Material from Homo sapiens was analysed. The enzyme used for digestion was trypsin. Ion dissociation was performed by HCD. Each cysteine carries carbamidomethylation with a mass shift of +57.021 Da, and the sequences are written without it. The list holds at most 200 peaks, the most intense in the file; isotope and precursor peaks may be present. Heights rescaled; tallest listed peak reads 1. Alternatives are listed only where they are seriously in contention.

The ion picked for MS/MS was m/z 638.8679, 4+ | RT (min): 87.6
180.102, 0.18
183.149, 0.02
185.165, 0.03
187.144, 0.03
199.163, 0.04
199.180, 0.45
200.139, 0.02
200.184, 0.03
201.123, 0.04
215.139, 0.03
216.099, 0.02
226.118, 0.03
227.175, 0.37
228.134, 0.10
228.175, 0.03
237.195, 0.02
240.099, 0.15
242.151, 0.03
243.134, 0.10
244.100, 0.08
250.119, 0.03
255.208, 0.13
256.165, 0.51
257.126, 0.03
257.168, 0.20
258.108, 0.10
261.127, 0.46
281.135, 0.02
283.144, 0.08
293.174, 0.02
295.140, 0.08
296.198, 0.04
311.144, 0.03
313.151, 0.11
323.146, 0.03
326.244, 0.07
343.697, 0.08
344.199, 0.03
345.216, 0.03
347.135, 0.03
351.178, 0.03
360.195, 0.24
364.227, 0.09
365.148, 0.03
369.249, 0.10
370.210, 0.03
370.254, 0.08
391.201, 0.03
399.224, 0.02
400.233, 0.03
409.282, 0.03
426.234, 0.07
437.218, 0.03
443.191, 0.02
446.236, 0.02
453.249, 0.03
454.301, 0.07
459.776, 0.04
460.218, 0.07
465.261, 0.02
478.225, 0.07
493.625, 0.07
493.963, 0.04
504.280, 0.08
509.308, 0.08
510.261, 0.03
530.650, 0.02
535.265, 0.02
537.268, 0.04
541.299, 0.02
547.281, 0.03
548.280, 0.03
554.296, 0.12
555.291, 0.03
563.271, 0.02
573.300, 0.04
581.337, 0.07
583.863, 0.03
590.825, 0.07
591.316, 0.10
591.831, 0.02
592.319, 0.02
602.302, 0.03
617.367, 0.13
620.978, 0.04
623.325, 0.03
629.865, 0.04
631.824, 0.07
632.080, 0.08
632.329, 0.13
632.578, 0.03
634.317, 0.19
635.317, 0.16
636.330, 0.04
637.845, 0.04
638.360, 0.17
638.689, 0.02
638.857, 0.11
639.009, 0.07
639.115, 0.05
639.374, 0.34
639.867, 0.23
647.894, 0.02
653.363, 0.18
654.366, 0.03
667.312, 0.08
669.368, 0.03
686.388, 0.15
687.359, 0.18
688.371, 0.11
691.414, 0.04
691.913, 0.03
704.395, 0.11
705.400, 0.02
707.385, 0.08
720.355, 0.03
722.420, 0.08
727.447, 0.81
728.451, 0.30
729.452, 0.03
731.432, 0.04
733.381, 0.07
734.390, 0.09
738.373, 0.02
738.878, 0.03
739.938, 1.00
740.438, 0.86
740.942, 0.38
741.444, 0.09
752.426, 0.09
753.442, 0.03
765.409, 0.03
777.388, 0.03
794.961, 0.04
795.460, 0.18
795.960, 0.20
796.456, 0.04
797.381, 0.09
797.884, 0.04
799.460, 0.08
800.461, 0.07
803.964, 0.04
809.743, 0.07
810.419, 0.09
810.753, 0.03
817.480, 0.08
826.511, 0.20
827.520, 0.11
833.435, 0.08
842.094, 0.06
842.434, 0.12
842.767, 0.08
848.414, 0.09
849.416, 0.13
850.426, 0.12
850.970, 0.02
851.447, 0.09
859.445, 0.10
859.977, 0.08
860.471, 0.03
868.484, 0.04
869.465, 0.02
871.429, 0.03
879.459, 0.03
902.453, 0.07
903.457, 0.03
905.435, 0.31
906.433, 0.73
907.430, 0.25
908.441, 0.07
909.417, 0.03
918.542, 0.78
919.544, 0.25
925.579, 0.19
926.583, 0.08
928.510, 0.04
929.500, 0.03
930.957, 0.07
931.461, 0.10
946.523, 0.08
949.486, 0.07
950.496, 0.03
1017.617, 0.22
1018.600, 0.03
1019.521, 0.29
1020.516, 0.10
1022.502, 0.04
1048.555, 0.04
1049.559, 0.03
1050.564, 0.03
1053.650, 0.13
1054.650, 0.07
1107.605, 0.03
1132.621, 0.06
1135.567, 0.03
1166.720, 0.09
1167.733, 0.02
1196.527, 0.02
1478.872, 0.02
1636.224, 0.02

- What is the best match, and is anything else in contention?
  #1 IIINYSLEQPSQLQVVPQNLKK 0.99

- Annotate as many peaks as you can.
  199.18 a2, 200.18 a2 iso1, 227.18 b2, 295.14 internal QPS-H2O, 296.20 internal VVP, 313.15 internal QPS, 364.23 y6++, 370.21 internal QLQ, 426.23 internal PSQL, 454.30 b4, 478.23 internal INYS, 493.63 y13+++, 493.96 y13+++ iso1, 504.28 internal IINY, 554.30 internal PSQLQ, 581.34 internal PQNLK, 583.86 y10++, 617.37 b5, 647.89 y11++, 653.36 internal PSQLQV, 654.37 internal PSQLQV iso1, 686.39 b6-H2O, 691.41 y12++, 691.91 y12++ iso1, 704.40 b6, 705.40 b6 iso1, 727.45 y6, 728.45 y6 iso1, 729.45 y6 iso2, 731.43 y13-NH3++, 739.94 y13++, 740.44 y13++ iso1, 740.94 y13++ iso2, 741.44 y13++ iso3, 794.96 y14-H2O++, 795.46 y14-NH3++, 795.96 y14-NH3++ iso1, 796.46 y14-NH3++ iso2, 799.46 b7-H2O, 800.46 b7-H2O iso1, 803.96 y14++, 817.48 b7, 826.51 y7, 827.52 y7 iso1, 859.98 y15-NH3++, 860.47 y15-NH3++ iso1, 868.48 y15++, 925.58 y8, 926.58 y8 iso1, 928.51 b8-H2O, 929.50 b8-NH3, 946.52 b8, 1053.65 y9, 1054.65 y9 iso1, 1166.72 y10, 1167.73 y10 iso1, 1478.87 y13

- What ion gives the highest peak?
  m/z 739.938 is identified as y13++, representing the last 13 residues (PSQLQVVPQNLKK), charge 2+.

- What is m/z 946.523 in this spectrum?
  Ion b8 is the peak at m/z 946.523: the first 8 residues (IIINYSLE), charge 1+.